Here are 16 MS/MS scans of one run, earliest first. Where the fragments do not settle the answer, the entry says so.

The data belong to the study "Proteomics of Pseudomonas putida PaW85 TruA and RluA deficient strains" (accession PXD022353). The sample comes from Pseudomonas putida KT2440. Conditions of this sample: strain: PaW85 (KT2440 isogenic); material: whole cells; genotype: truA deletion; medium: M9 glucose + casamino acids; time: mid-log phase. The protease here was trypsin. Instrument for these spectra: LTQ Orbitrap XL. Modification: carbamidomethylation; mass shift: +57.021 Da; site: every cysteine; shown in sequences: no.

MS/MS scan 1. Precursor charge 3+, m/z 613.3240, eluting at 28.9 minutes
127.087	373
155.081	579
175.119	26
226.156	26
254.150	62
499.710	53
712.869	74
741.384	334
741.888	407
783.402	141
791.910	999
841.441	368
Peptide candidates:
1. GPVTGNNISHANNKTRR selected as M+2, probability 90%
Assignments: 127.09: a2, 155.08: b2, 175.12: y1, 226.16: a3, 254.15: b3, 712.87: y12^2+, 741.38: y13^2+, 741.89: y13^2+ isotope, 783.40: y14-17^2+, 791.91: y14^2+, 841.44: y15^2+

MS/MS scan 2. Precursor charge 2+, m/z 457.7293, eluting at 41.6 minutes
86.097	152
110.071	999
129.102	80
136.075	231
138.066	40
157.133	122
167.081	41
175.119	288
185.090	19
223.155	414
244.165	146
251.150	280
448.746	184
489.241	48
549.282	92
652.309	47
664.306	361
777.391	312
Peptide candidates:
1. HLDCTLR, probability 98%
Assignments: 86.10: imm. L/I, 110.07: imm. H, 175.12: y1, 223.16: a2, 251.15: b2, 549.28: y4, 664.31: y5, 777.39: y6

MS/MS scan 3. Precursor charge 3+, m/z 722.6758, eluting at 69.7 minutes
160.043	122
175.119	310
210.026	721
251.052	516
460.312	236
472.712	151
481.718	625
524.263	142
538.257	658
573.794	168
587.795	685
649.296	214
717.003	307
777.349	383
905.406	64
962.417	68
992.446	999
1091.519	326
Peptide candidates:
1. CGHRPN(-17.03)KEIVSQQEMVDR, probability 35%
Assignments: 175.12: y1, 472.71: b8-18^2+, 481.72: b8^2+, 538.26: b9^2+, 587.80: b10^2+, 649.30: y5, 717.00: precursor-17^3+, 777.35: y6, 905.41: y7, 962.42: b8, 992.45: y8, 1091.52: y9

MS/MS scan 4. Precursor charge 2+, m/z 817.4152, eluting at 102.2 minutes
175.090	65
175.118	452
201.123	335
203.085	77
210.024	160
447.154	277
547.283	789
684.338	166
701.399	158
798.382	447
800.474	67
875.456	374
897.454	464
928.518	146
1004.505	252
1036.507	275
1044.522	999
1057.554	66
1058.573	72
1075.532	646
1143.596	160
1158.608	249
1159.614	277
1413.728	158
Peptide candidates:
1. ISTGMVFVNHPSTSR selected as M+1, probability 99%
Assignments: 175.12: y1, 201.12: b2, 547.28: y5, 684.34: y6, 798.38: y7, 897.45: y8, 1044.52: y9, 1143.60: y10

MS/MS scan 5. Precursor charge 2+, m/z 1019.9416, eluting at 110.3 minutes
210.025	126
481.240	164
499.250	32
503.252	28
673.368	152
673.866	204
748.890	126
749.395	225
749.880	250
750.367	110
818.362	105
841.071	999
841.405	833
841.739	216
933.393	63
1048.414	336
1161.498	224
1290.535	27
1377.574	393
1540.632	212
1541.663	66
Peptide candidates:
1. EIANAYSELN(+0.98)DAEDQAER, probability 90%
Assignments: 481.24: b5-18, 499.25: b5, 503.25: y4, 818.36: y7, 933.39: y8, 1048.41: y9, 1161.50: y10, 1290.54: y11, 1377.57: y12, 1540.63: y13

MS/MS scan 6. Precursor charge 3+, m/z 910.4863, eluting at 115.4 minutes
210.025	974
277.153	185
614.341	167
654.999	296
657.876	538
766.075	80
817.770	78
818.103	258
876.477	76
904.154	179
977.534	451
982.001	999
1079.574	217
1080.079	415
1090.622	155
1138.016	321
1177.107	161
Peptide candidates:
1. IYVGHGITTSVEDKHITYALRPEK selected as M+2, probability 90%
Assignments: 277.15: b2, 614.34: y10^2+, 817.77: y22^3+, 818.10: y22^3+ isotope, 876.48: y7, 977.53: y8, 1079.57: y19^2+, 1080.08: y19^2+ isotope, 1090.62: y9

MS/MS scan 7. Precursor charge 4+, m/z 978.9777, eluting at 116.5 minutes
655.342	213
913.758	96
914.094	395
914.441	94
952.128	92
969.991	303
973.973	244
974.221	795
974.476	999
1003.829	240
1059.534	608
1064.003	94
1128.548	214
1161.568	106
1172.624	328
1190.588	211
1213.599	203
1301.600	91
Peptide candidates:
1. GN(+0.98)TASGSAEKPAASQEAVKDTSASGEAVHLSQEAQQLQK selected as M+1, probability 30%
2. GNTASGSAEKPAASQEAVKDTSASGEAVHLSQEAQQLQK selected as M+2, probability 20%
3. GNTASGSAEKPAASQ(+0.98)EAVKDTSASGEAVHLSQEAQQLQK selected as M+1, probability 5%
Assignments (best match): 655.34: y11^2+, 914.09: b29^3+, 974.22: precursor-18^4+, 974.48: precursor-17^4+, 1059.53: y9, 1064.00: y20^2+, 1172.62: y10, 1213.60: y36^3+

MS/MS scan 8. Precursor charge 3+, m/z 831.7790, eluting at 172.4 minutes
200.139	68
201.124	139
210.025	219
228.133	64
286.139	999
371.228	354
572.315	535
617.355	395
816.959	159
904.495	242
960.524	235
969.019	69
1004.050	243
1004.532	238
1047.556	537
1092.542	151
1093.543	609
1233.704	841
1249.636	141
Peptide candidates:
1. LGDISAQFNEALPEAHGLIGVGRK selected as M+1, probability 60%
Assignments: 201.12: int. IS, 286.14: b3, 617.36: y12^2+, 904.50: y17^2+, 1004.05: y19^2+, 1047.56: y20^2+, 1233.70: y12

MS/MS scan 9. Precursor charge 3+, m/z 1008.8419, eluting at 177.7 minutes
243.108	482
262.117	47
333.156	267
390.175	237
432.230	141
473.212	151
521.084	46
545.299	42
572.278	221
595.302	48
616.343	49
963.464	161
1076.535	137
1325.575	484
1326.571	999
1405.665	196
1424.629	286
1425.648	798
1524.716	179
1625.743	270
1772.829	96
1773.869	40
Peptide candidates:
1. FNAVSTQLTQQNATINSQLDTMAGQVNK selected as M+2, probability 85%
Assignments: 262.12: b2, 333.16: b3, 432.23: b4, 545.30: y5, 616.34: y6, 963.46: y9, 1076.54: y10, 1405.67: y13

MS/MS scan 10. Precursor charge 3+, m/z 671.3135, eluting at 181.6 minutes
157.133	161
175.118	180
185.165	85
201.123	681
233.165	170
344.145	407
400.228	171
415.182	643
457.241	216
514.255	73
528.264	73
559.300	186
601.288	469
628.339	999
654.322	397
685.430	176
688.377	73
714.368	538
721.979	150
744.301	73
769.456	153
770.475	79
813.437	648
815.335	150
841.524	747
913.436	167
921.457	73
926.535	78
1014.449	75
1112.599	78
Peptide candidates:
1. QPALCQWLAQAGMDHER selected as M+1, probability 80%
Assignments: 175.12: y1, 344.15: y5^2+, 744.30: y6, 815.34: y7, 1014.45: y9

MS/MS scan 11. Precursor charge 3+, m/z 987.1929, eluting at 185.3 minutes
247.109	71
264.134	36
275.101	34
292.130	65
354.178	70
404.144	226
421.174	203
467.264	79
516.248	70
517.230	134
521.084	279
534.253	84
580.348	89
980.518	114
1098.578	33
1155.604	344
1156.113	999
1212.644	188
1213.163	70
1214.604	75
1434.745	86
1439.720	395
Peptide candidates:
1. QYELLPNAALIYKPQPNTTVYASYAK selected as M+3, probability 40%
2. QYELLPN(+0.98)AALIYKPQPNTTVYASYAK selected as M+2, probability 20%
Assignments (best match): 264.13: a2, 275.10: b2-17, 292.13: b2, 354.18: int. PNAA, 404.14: b3-17, 421.17: b3, 467.26: int. PNAAL, 516.25: b4-18, 517.23: b4-17, 534.25: b4, 580.35: int. PNAALI, 980.52: precursor-17^3+, 1098.58: y20-17^2+, 1155.60: y21^2+, 1156.11: y21^2+ isotope, 1214.60: y11, 1439.72: y13

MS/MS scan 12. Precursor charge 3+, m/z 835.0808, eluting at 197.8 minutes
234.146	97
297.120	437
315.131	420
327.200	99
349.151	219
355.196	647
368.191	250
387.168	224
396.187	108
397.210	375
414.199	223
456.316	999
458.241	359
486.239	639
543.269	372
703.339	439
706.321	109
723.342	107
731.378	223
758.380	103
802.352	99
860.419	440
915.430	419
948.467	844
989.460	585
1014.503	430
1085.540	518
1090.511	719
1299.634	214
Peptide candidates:
1. MQYEHLLVAVDLTEECDPVIK selected as M+1, probability 99%
Assignments: 456.32: y4, 543.27: b9^2+, 731.38: y6, 802.35: b6, 860.42: y7, 915.43: b7, 989.46: y8, 1014.50: b8, 1085.54: b9, 1090.51: y9, 1299.63: b11

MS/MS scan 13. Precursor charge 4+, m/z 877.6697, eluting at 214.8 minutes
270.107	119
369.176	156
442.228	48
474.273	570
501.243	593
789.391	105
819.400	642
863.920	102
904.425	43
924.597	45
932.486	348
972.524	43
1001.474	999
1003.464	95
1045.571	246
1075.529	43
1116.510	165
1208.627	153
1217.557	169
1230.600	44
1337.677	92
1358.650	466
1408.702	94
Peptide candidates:
1. VINDVSEMDKVQPGDVLVSDM(+15.99)TDPDWEPVMK selected as M+3, probability 85%
Assignments: 270.11: int. PGD, 369.18: int. PGDV, 442.23: b4, 474.27: y4, 501.24: y8^2+, 789.39: y6, 863.92: b16^2+, 904.43: y7, 1001.47: y8, 1116.51: y9, 1217.56: y10, 1230.60: b11, 1358.65: b12

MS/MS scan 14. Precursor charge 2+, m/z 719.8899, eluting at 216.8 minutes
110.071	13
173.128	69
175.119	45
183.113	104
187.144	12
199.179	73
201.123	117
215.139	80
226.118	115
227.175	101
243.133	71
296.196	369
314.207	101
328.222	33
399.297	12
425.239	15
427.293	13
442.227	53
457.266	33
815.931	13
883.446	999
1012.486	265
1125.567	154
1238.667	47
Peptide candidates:
1. VTLLEPGMYIFR, probability 85%
2. VTLLEPGM(+15.99)FIFR, probability 5%
Assignments (best match): 173.13: a2, 175.12: y1, 183.11: b2-18, 187.14: int. TL-28, 199.18: int. LL-28, 201.12: b2, 215.14: int. TL, 227.18: int. LL, 243.13: int. LE, 296.20: b3-18, 314.21: b3, 328.22: int. TLL, 399.30: a4, 427.29: b4, 442.23: y7^2+, 457.27: int. TLLE, 883.45: y7, 1012.49: y8, 1125.57: y9, 1238.67: y10

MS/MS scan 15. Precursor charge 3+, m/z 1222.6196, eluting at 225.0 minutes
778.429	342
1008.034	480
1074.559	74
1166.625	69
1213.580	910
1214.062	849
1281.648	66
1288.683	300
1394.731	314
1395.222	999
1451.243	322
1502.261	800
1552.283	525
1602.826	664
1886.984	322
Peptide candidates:
1. AGFN(+0.98)ATTTLNLNDFGIKGPGATSQTLDLDISVEGVK, probability 45%
2. AGFNATTTLNLN(+0.98)DFGIKGPGATSQTLDLDISVEGVK, probability 25%
3. AGFNATTTLNLNDFGIKGPGATSQTLDLDISVEGVK selected as M+1, probability 10%
4. AGFNATTTLN(+0.98)LNDFGIKGPGATSQTLDLDISVEGVK, probability 5%
Assignments (best match): 1008.03: y20^2+, 1074.56: y10, 1166.63: y23^2+, 1288.68: y12, 1394.73: y27^2+, 1395.22: y27^2+ isotope, 1451.24: y28^2+, 1552.28: y30^2+, 1602.83: y31^2+, 1886.98: y19

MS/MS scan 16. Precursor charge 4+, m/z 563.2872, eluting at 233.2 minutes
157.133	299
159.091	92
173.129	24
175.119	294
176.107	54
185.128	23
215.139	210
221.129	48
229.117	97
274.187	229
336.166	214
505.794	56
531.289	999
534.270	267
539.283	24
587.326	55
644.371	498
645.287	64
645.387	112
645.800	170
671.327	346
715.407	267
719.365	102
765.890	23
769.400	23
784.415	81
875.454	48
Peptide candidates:
1. LTGMVEQMRQDMIALGAEVR selected as M+2, probability 90%
Assignments: 157.13: int. IA-28, 175.12: y1, 185.13: int. IA, 215.14: b2, 229.12: int. VE, 274.19: y2, 531.29: y5, 644.37: y6, 715.41: y7